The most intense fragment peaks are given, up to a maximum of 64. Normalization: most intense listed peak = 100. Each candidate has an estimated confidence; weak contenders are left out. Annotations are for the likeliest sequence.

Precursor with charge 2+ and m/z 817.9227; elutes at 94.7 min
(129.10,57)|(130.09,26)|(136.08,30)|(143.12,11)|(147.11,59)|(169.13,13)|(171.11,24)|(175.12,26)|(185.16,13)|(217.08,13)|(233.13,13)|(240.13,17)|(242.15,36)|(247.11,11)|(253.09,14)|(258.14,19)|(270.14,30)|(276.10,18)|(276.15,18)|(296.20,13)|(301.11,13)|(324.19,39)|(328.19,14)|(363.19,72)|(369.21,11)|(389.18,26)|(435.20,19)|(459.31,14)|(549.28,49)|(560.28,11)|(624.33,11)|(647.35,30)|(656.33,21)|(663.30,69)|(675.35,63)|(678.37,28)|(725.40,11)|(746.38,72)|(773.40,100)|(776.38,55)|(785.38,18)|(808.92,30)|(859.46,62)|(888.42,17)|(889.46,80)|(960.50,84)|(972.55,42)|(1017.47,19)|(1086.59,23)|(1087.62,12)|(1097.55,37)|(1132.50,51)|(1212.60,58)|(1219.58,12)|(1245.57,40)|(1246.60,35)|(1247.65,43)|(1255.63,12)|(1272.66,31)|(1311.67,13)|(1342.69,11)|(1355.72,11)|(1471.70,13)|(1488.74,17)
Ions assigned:
| m/z | ion |
|---|---|
| 147.11 | y1 |
| 276.15 | y2 |
| 363.19 | y3 |
| 663.30 | y6 |
| 776.38 | y7 |
| 889.46 | y8 |
| 960.50 | y9 |
| 1097.55 | y10 |
| 549.28 | y10(2+) |
| 1212.60 | y11 |
| 1311.67 | y12 |
| 656.33 | y12(2+) |
| 324.19 | b3 |
| 675.35 | b6 |
| 746.38 | b7 |
| 859.46 | b8 |
| 972.55 | b9 |
| 1086.59 | b10 |
| 1272.66 | b12 |
| 1488.74 | b14 |
| 129.10 | y1-H2O |
| 130.09 | y1-NH3 |
| 258.14 | y2-H2O |
| 1255.63 | b12-NH3 |
| 1471.70 | b14-NH3 |
| 296.20 | a3 |
| 808.92 | parent-H2O(2+) |
| 217.08 | ES internal |
| 253.09 | DH internal |
| 301.11 | NGE internal |
| 328.19 | IVD internal |
Rank 1: (pyro)-QVIVDHALINGESEK (99%)
Modified residues: cyclisation to pyroglutamate on the N-terminus
Elemental formula: C71H115N19O25
Precursor error: -0.2 ppm
Backbone bonds with an ion: 11 of 14
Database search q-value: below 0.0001
Measured neutral mass: 1633.831 Da
Probable co-eluting peptide: LGAM(ox)LDEDPQLMER, 2+, precursor 817.38. Ions: b2 171.11, y1 175.12, b3 242.15, b4 389.18, y3 435.20, y6 773.40, y7 888.42, y8 1017.47, y10 1245.57

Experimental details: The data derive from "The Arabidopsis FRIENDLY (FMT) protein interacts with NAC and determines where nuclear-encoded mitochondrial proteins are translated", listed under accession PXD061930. Biological source: Arabidopsis thaliana. Recorded for this sample: material: seedlings; time: 8 days growth, 6 h biotin labelling; medium: liquid medium; extract: streptavidin-purified biotinylated proteins, on-bead trypsin digest. Digested with trypsin. The instrument in this experiment was Q Exactive Plus.